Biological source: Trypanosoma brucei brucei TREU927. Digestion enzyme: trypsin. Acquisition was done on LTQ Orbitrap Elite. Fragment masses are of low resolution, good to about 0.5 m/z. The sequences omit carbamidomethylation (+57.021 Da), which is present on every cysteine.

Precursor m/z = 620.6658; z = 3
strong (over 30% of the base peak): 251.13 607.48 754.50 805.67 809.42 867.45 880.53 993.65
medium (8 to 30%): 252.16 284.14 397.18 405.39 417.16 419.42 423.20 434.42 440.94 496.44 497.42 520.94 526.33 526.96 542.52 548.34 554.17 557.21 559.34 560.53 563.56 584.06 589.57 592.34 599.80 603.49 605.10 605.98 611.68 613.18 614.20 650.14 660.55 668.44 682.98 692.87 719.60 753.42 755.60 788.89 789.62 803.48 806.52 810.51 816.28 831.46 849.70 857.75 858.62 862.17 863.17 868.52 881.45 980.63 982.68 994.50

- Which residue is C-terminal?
  Lysine, symbol K.

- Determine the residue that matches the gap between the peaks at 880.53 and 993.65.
  Measured gap 113.12 versus residue mass 113.08: a match to leucine or isoleucine (L/I).

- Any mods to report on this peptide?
  No, there is none to report.

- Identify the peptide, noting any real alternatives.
  HLGDVTADALLEEVLHK, confident

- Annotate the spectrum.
  251.13 → b2
284.14 → y2
397.18 → y3
405.39 → b8(2+) or b4-18
423.20 → b4
440.94 → b9(2+)
496.44 → y4
497.42 → b10(2+)
526.33 → y9(2+)
554.17 → b11(2+)
584.06 → y10(2+)
682.98 → b13(2+)
719.60 → y13(2+)
754.50 → y6
755.60 → y6+i
788.89 → b15(2+)
805.67 → y15(2+)
809.42 → b8
810.51 → b8+i
857.75 → b16(2+)
862.17 → y16(2+)
867.45 → y7
868.52 → y7+i
880.53 → b9
881.45 → b9+i
980.63 → y8
993.65 → b10
994.50 → b10+i

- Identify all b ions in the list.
  b2, b4, b8, b9, b10, b11, b13, b15 and b16.

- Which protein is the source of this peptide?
  Uncharacterized protein (Tb07.27M11.920, Q57WP3), residues 167 to 183.

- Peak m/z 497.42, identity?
  Assignment for m/z 497.42: b10(2+), i.e. the first 10 residues (HLGDVTADAL), charge 2+.

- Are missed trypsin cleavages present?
  No missed sites.